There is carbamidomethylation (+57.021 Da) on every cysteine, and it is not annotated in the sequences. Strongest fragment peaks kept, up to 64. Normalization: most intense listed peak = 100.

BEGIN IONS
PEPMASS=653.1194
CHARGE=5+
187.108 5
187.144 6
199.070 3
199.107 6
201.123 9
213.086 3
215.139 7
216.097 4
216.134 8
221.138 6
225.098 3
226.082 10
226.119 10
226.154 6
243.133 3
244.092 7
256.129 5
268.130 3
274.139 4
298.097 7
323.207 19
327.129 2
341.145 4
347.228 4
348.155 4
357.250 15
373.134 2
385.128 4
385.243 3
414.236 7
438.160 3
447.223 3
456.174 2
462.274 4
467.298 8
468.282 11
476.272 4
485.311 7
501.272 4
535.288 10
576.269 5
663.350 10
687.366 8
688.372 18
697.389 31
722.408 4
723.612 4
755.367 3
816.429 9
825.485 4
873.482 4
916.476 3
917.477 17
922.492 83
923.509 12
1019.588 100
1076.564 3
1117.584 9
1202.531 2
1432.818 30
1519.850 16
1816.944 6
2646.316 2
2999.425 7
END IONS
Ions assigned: no assignments
Best hit: unidentified

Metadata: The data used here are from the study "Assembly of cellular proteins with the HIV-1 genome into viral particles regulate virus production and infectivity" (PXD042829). The sample was taken from Homo sapiens. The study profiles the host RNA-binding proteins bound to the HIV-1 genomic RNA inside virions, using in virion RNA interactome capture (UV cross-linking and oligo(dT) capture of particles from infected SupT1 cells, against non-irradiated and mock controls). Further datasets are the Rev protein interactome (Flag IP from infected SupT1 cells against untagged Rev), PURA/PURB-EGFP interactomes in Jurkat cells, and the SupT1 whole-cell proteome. Conditions of this sample: strain: SupT1; material: Flag immunoprecipitate from cell lysate. Proteins were cut into peptides with trypsin. Spectra were acquired on Q Exactive. Note that fragments of known charge are reported as if singly charged.